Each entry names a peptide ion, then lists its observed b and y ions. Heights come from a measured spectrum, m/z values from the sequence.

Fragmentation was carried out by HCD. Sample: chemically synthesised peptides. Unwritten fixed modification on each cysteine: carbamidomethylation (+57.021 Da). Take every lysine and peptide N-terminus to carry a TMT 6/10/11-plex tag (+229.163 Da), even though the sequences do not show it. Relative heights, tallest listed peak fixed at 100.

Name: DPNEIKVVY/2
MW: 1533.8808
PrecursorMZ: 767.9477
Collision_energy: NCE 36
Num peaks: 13
345.20 100 b1
442.25 1 b2
556.29 6 b3
578.34 55 b6++
627.88 43 b7++
677.41 24 b8++
685.34 28 b4
737.48 16 y4
798.42 14 b5
850.56 8 y5
979.60 3 y6
1093.65 2 y7
1190.70 28 y8

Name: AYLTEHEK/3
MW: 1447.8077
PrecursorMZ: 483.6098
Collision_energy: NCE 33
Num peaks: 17
301.21 8 b1
321.69 81 y3++
376.28 80 y1
386.21 8 y4++
436.74 7 y5++
464.27 23 b2
472.76 30 b6++
493.28 2 y6++
505.32 100 y2
537.28 19 b7++
574.81 4 y7++
577.35 29 b3
642.38 30 y3
678.40 24 b4
771.42 7 y4
807.45 54 b5
872.47 4 y5

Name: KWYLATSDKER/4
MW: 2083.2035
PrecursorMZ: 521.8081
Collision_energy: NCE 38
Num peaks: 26
175.12 100 y1
294.22 54 b1++
304.16 5 y2
331.21 78 y3++
387.26 32 b2++
388.73 6 y4++
432.24 6 y5++
468.79 68 b3++
482.77 7 y6++
518.29 16 y7++
525.33 46 b4++
560.85 32 b5++
574.83 20 y8++
587.43 11 b1
594.36 12 b9+++
611.37 11 b6++
656.36 16 y9++
661.42 4 y3
712.40 27 b8++
776.45 3 y4
863.48 5 y5
964.53 5 y6
1035.56 6 y7
1120.69 3 b5
1148.65 4 y8
1311.71 4 y9

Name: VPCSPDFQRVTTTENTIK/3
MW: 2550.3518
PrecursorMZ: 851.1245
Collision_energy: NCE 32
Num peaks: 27
329.24 100 b1
376.28 20 y1
426.29 1 b2
489.36 5 y2
586.32 2 b3
590.41 4 y3
658.83 3 b9++
673.35 5 b4
704.45 7 y4
758.89 1 b11++
760.44 1 y11++
809.42 1 b12++
833.49 4 y5
833.97 50 y12++
885.43 19 b6
891.48 1 y13++
924.46 3 b14++
934.54 3 y6
940.01 4 y14++
981.48 2 b15++
983.53 5 y15++
1032.50 5 b7
1035.59 3 y7
1088.55 3 b17++
1112.07 83 y17++
1136.64 3 y8
1235.70 2 y9